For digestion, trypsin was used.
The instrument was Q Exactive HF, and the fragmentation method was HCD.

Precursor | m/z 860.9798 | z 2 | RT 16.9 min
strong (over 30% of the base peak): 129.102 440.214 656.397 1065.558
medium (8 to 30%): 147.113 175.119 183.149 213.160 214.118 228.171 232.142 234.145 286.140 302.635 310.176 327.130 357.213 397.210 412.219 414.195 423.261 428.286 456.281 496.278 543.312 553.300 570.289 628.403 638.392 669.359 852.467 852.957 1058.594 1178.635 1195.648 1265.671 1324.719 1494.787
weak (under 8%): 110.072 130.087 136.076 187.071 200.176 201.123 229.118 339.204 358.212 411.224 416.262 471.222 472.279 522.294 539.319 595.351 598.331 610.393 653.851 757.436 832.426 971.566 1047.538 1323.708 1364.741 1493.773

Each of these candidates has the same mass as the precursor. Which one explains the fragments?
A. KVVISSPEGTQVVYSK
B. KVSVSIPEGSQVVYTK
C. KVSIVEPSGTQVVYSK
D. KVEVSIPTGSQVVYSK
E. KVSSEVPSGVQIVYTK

D fits best. Compare the matched b and y ions: 7 for A, 4 for B, 10 for C, 15 for D and 4 for E.

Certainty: 0.99
Fragment matches: y1+ = 147.113, y2+ = 234.145, y3+ = 397.210, y4+ = 496.278, y5+ = 595.351, y10+ = 1065.558, y11+ = 1178.635, y12+ = 1265.671, y13+ = 1364.741, y14+ = 1493.773, b2+ = 228.171, b3+ = 357.213, b4+ = 456.281, b5+ = 543.312, b6+ = 656.397, y1-H2O+ = 129.102, y1-NH3+ = 130.087, y10-H2O+ = 1047.538, b3-H2O+ = 339.204, b6-H2O+ = 638.392, a2+ = 200.176, a4+ = 428.286, a6+ = 628.403, p-NH3++ = 852.467, int SI = 201.123, int VE = 229.118, int PTGSQ = 471.222, int PTGSQV = 570.289, Imm-Y = 136.076, y14+ iso1 = 1494.787